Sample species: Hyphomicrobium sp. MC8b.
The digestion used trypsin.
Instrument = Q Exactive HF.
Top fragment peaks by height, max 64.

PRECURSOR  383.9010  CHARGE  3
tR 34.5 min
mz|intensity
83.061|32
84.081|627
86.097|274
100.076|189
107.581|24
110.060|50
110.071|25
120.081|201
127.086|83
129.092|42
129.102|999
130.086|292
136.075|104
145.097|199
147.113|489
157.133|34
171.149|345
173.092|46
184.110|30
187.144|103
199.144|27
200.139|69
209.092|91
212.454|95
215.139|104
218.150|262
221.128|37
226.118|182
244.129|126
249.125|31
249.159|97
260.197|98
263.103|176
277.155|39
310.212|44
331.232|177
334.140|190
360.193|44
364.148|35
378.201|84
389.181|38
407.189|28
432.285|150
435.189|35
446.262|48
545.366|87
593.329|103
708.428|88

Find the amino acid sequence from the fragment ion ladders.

Precursor m/z 383.9010, charge 3+, neutral mass 1148.681 Da.

We read the y series from the C-terminus, starting from water plus a proton (19.018):
y1 147.113: +128.095 = K
y2 218.150: +71.037 = A
y3 331.232: +113.082 = L/I
y4 432.285: +101.053 = T
y5 545.366: +113.081 = L/I
y6 708.428: +163.062 = Y
From the last y ion up to MH+: 441.26 = residues not identified by this step

These singly charged ions give only part of the sequence: <441.26>YLTLAK. L = Leu or Ile.

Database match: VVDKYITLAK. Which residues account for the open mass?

441.26 = VVDK (calculated 441.259)
Whole peptide: calculated 1148.681 Da, measured 1148.681.

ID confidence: high
Annotation: {"imm. K-NH3": 84.081, "imm. L/I": 86.097, "y1-H2O": 129.102, "y1-NH3": 130.086, "imm. Y": 136.075, "y1": 147.113, "a2": 171.149, "b2": 199.144, "y2-H2O": 200.139, "y2": 218.150, "y3": 331.232, "YIT-H2O internal": 360.193, "YIT internal": 378.201, "DKY internal": 407.189, "y4": 432.285, "y5": 545.366, "y6": 708.428}